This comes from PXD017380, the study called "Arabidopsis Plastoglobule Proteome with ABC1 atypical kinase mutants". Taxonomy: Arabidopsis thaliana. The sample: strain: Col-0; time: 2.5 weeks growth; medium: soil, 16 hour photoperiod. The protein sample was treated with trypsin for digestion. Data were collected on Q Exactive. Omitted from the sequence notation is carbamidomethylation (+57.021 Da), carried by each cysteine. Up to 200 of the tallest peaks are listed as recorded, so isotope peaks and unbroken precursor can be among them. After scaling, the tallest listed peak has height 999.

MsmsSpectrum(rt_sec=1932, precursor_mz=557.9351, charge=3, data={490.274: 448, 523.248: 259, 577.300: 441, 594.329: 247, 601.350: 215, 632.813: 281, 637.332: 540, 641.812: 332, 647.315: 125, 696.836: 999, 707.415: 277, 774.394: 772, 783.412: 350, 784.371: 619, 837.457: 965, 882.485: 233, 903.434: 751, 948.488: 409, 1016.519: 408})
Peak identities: 637.332 y5, 774.394 y6 +H, 903.434 y7 +E, 1016.519 y8 +L, 577.300 y9^2 +H, 641.812 y10^2 +E, 632.813 y10-H2O^2, 696.836 y11-H2O^2
Best match: NFQEHLEHFVSER (prob. 99%)
Modifications: none
Molecular formula: C74H106N22O23
Error: +2.0 ppm
Backbone bonds with an ion: 6 of 12
Neutral mass: 1670.783 Da
Order not shown by the fragments: N1-Q3, F9-R13